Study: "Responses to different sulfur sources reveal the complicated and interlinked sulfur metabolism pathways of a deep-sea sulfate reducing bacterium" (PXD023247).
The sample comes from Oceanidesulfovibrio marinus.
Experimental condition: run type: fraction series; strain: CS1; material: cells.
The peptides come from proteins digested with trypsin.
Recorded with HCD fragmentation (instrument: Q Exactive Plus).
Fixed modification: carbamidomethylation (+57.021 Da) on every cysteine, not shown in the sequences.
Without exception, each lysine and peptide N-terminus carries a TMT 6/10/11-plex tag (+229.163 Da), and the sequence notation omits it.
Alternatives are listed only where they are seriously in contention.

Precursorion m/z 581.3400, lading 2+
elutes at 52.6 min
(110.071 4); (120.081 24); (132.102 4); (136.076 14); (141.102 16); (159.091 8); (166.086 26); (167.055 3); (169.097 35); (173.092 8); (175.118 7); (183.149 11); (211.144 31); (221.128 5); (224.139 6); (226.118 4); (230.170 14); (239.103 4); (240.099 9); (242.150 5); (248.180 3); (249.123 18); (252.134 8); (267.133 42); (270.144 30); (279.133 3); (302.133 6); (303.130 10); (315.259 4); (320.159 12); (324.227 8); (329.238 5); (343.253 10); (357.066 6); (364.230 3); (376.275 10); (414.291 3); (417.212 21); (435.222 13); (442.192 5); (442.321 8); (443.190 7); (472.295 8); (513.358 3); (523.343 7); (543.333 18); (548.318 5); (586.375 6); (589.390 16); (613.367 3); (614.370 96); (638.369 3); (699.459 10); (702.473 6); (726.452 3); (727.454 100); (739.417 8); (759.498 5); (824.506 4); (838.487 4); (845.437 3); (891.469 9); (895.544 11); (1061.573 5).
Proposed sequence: LEAALPATF - 99%
Elemental formula: C52[13C]4H89N10[15N]O15; Error: +0.9 ppm; Bond coverage: 8 of 8; Measured neutral mass: 1160.665 Da; Specificity: one end was not made by the enzyme; Stretches of unproven order: none
Matched peaks:
* 166.09 = y1
* 267.13 = y2
* 435.22 = y4
* 343.25 = b1
* 472.30 = b2
* 543.33 = b3
* 614.37 = b4
* 727.45 = b5
* 824.51 = b6
* 895.54 = b7
* 249.12 = y2-H2O
* 320.16 = y3-H2O
* 417.21 = y4-H2O
* 315.26 = a1
* 586.38 = a4
* 699.46 = a5
* 141.10 = int. PA-CO
* 169.10 = int. PA
* 173.09 = int. AT
* 183.15 = int. LP-CO
* 211.14 = int. LP
* 252.13 = int. PAT-H2O
* 270.14 = int. PAT
* 120.08 = immonium F
* 230.17 = whole tag